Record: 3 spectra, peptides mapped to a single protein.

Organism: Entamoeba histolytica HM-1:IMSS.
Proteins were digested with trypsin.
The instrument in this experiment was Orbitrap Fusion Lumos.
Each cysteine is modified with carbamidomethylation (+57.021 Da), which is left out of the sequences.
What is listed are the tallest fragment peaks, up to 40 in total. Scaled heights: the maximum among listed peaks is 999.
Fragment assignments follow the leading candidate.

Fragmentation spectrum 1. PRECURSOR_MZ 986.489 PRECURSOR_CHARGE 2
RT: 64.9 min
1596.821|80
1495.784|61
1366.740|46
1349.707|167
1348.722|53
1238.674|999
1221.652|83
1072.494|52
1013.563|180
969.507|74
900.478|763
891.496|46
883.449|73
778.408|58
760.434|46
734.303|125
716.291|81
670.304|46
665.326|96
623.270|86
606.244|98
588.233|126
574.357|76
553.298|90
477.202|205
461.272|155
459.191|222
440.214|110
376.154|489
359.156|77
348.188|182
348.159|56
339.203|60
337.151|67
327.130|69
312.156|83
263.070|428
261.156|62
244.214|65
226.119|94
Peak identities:
y_2	261.156
y_3	348.188
y_4	461.272
y_5	574.357
y_8	900.478
y_9	1013.563
y_11	1238.674
y_12	1366.740
y_13	1495.784
y_14	1596.821
b_2	263.070
b_3	376.154
b_4	477.202
b_5	606.244
b_6	734.303
b_9	1072.494
y_8-NH3	883.449
y_11-NH3	1221.652
y_12-H2O	1348.722
y_12-NH3	1349.707
b_3-CH4SO	312.156
b_4-H2O	459.191
b_5-H2O	588.233
b_6-CH4SO	670.304
b_6-H2O	716.291
a_3	348.159
int(QP)	226.119
int(PND)	327.130
int(PQL)	339.203
int(TEQ)	359.156
int(LPND)	440.214
int(PNDIL)	553.298
int(PQLPND)	665.326
Candidates: {"M(ox)DLTEQPQLPNDILSNK": 0.99}

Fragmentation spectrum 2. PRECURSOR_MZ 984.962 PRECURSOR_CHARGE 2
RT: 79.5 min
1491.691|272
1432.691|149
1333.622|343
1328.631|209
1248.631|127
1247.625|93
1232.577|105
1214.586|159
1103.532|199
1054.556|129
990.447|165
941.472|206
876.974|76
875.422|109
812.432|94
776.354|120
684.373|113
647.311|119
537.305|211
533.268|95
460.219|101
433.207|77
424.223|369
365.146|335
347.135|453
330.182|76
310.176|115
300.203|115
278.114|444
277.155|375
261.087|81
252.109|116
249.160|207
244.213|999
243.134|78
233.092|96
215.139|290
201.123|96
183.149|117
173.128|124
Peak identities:
y_2	310.176
y_4	537.305
y_5	684.373
y_6	812.432
y_7	941.472
y_8	1054.556
y_9	1214.586
y_10	1328.631
y_11	1491.691
b_2	278.114
b_3	365.146
b_2-NH3	261.087
b_3-H2O	347.135
b_4-H2O	460.219
Candidates: {"YNSIYNCIEQFNLYK": 0.99}

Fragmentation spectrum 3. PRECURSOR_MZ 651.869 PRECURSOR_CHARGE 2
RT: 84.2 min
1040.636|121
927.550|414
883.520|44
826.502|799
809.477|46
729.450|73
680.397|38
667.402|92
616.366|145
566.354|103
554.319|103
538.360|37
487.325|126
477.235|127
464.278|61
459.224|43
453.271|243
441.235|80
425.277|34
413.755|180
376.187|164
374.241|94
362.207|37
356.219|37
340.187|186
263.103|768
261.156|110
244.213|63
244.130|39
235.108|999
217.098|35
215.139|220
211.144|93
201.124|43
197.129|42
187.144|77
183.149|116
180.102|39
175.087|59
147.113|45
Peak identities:
y_1	147.113
y_2	261.156
y_3	374.241
y_4	487.325
y_5	616.366
y_6	729.450
y_7	826.502
y_7 2+	413.755
y_8	927.550
y_8 2+	464.278
y_9	1040.636
b_2	263.103
b_3	376.187
b_4	477.235
y_2-NH3	244.130
y_7-NH3	809.477
b_4-H2O	459.224
a_2	235.108
int(PI-CO)	183.149
int(IT-CO)	187.144
int(IT-H2O)	197.129
int(PI)	211.144
int(IT)	215.139
int(PIE)	340.187
int(IEL)	356.219
int(FIT)	362.207
int(ITPI)	425.277
int(TPIE)	441.235
int(PIEL)	453.271
int(PIELL)	566.354
int(PIELLN)	680.397
Candidates: {"DFITPIELLNK": 0.99}

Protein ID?
Ras guanine nucleotide exchange factor, putative (EHI_070760, C4M5T3).

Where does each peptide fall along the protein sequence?
DFITPIELLNK (245-255), MDLTEQPQLPNDILSNK (336-352), YNSIYNCIEQFNLYK (537-551).

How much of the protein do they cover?
Residues covered: 43; residues in the protein: 583; coverage: 7%.